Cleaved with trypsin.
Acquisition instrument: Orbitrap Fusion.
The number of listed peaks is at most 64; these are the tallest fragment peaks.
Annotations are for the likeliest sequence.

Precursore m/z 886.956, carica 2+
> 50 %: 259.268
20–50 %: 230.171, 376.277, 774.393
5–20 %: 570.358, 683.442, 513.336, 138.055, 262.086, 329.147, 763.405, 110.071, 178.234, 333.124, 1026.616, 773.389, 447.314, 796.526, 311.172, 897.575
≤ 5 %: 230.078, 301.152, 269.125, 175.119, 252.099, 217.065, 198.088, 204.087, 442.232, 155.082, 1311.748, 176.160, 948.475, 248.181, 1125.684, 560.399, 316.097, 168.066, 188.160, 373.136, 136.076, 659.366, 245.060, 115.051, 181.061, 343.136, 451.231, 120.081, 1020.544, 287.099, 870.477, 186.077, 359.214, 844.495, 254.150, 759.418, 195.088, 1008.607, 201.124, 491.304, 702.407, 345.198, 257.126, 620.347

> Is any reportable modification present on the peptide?
Reportable modification: yes; oxidation on M1 and a TMT 6/10/11-plex tag on K14.

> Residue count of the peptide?
Length: 14 residues.

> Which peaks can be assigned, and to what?
376.28 y1 +K[+229.1629] | 513.34 y2 +H | 570.36 y3 +G | 683.44 y4 +L | 796.53 y5 +I | 897.58 y6 +T | 1026.62 y7 +E | 1125.68 y8 +V | 1311.75 y10 +GE | 262.09 b2 +M[+15.9949]N | 333.12 b3 +A | 1008.61 y7-H2O | 198.09 b2-CH4SO | 245.06 b2-NH3 | 269.13 b3-CH4SO | 316.10 b3-NH3 | 110.07 Imm-H | 230.17 intact tag

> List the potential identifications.
M[+15.9949]NAEGEVETILGHK[+229.1629]
Probability correct: 0.99
Also possible: none found

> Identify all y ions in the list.
y1, y2, y3, y4, y5, y6, y7, y8 and y10.

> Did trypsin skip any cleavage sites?
No missed sites.

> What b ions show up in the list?
b2 and b3.

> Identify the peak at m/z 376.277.
The peak at m/z 376.277 comes from y1, that is, the last residue (K), charge 1+.